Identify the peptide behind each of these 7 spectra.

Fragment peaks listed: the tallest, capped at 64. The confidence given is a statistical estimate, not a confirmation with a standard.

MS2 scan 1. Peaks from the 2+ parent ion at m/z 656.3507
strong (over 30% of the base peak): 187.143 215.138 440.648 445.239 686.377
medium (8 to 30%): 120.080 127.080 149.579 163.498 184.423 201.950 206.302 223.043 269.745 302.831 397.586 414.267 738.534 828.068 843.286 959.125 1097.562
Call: TLFTYGALPSNK
Est. probability: 0.90
Annotated peaks: 445.24 is y4, 686.38 is y7, 1097.56 is y10, 215.14 is b2, 187.14 is a2, 120.08 is F immonium

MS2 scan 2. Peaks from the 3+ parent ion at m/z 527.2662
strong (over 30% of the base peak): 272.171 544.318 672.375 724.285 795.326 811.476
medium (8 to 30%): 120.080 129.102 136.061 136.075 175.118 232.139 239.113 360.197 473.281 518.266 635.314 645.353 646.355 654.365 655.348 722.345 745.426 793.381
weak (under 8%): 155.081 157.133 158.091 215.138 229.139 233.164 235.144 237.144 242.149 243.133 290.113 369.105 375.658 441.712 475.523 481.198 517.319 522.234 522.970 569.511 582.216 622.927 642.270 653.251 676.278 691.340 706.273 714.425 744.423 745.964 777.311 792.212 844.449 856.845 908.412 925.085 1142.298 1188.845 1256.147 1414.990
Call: EEDHAAAALQALQGR
Est. probability: 0.99
Annotated peaks: 175.12 is y1, 232.14 is y2, 360.20 is y3, 473.28 is y4, 237.14 is y4++, 544.32 is y5, 672.38 is y6, 582.22 is b5, 653.25 is b6, 724.29 is b7, 795.33 is b8, 908.41 is b9, 158.09 is y1-NH3, 655.35 is y6-NH3, 706.27 is b7-H2O, 777.31 is b8-H2O, 242.15 is int(LQ)

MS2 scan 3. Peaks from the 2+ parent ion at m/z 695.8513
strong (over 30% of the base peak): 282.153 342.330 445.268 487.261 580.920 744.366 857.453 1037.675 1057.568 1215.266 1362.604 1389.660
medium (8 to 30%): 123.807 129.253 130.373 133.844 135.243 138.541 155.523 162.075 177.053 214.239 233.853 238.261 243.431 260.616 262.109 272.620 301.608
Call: DAFSIIQETPNR
Est. probability: 0.90
Annotated peaks: 487.26 is y4, 744.37 is y6, 857.45 is y7, 1057.57 is y9

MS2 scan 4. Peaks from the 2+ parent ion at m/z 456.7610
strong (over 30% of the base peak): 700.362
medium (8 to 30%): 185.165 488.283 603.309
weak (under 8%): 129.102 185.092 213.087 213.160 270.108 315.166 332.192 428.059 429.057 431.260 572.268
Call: IVPDGVNAK
Est. probability: 0.99
Annotated peaks: 332.19 is y3, 431.26 is y4, 488.28 is y5, 603.31 is y6, 700.36 is y7, 213.16 is b2, 129.10 is y1-H2O, 315.17 is y3-NH3, 185.17 is a2, 185.09 is int(PD-CO), 213.09 is int(PD), 270.11 is int(PDG)

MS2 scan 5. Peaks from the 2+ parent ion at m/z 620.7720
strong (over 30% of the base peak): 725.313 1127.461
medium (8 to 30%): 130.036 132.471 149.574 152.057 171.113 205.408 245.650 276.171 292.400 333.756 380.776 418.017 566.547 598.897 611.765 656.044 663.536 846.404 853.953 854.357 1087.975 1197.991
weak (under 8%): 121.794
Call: LGSEESSGSMEK
Est. probability: 0.90
Annotated peaks: 725.31 is y7, 854.36 is y8, 1127.46 is y11, 171.11 is b2, 611.77 is precursor-H2O++

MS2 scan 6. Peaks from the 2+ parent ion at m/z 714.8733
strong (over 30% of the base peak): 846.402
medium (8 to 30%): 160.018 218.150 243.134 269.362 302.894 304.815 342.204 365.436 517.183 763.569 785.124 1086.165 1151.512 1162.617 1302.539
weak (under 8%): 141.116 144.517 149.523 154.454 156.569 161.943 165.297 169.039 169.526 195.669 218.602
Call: ELVQLPNMLDEK
Est. probability: 0.90
Annotated peaks: 846.40 is y7, 243.13 is b2, 342.20 is b3

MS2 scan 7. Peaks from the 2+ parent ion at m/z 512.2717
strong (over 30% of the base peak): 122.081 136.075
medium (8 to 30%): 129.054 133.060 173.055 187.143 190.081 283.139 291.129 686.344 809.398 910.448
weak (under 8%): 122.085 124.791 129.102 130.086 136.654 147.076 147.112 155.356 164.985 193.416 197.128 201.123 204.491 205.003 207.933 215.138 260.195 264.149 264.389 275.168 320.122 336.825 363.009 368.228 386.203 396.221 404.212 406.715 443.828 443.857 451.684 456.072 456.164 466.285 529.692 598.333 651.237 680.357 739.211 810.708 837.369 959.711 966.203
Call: ITEYLEQK
Est. probability: 0.99
Annotated peaks: 147.11 is y1, 275.17 is y2, 404.21 is y3, 680.36 is y5, 809.40 is y6, 910.45 is y7, 215.14 is b2, 129.10 is y1-H2O, 130.09 is y1-NH3, 386.20 is y3-H2O, 197.13 is b2-H2O, 187.14 is a2, 136.08 is Y immonium

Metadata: The biological material was derived from Arabidopsis thaliana. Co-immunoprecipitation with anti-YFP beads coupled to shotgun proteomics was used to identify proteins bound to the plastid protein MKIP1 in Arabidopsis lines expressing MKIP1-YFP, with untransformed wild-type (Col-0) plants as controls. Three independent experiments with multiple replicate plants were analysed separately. Enzyme used for proteolysis: trypsin. Tandem mass spectra were obtained on Q Exactive. Processing: isotope clusters collapsed and converted to charge 1; other peaks left as measured.